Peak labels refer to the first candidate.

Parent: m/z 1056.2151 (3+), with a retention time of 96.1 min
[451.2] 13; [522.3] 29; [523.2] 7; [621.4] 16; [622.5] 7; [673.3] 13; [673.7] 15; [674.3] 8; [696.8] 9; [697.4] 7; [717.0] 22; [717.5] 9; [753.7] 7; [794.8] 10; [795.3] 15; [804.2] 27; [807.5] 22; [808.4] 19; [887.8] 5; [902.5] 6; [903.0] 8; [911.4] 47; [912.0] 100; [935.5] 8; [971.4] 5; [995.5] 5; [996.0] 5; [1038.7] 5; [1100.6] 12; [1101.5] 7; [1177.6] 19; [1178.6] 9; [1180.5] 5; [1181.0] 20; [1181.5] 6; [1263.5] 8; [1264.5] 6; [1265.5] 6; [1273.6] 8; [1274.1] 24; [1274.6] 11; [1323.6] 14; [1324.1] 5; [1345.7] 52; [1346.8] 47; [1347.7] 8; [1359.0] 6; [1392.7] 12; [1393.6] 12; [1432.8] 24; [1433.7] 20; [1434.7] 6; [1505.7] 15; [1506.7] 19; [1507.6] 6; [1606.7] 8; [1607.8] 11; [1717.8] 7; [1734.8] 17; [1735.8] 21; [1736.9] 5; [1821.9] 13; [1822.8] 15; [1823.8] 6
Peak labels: 451.2 = y1, 522.3 = y2, 523.2 = y2 M+1, 621.4 = y3, 622.5 = y3 M+1, 673.3 = y10++, 696.8 = b8++, 717.0 = y11++, 807.5 = y4, 887.8 = y14++, 902.5 = b12-H2O++, 911.4 = b12++, 935.5 = y5, 971.4 = b5, 996.0 = b14++, 1100.6 = b6, 1101.5 = b6 M+1, 1177.6 = y8, 1178.6 = y8 M+1, 1181.0 = b18++, 1263.5 = b7, 1274.1 = b19++, 1323.6 = b20++, 1345.7 = y10, 1346.8 = y10 M+1, 1392.7 = b8, 1393.6 = b8 M+1, 1432.8 = y11, 1433.7 = y11 M+1, 1505.7 = b9, 1606.7 = b10, 1717.8 = b11-NH3, 1734.8 = b11, 1735.8 = b11 M+1, 1821.9 = b12, 1822.8 = b12 M+1
Interpretation: [+304.2071]-NLFEYEYELTQSPAGANQWVAK[+304.2071] (confidence 0.99)
Molecular formula: C133[13C]14H218N30[15N]4O43
Theoretical neutral mass: 3165.6268 Da
Precursor error: -1.1 ppm
Bond coverage: 14 of 21
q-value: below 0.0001
Taxon: Streptomyces formicae
Neutral mass: 3165.623 Da

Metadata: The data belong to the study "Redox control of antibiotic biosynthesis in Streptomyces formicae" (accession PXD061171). The sample was prepared from Streptomyces formicae. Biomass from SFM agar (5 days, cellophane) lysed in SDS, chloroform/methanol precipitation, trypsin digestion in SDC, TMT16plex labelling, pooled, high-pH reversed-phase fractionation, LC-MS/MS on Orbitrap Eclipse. Sample conditions: material: whole-cell biomass; medium: SFM agar; time: 5 days growth. Digested with trypsin. Peptides were fragmented with CID and the spectra were recorded on Orbitrap Eclipse. Fragments were measured at unit resolution, so match them within 0.5 m/z.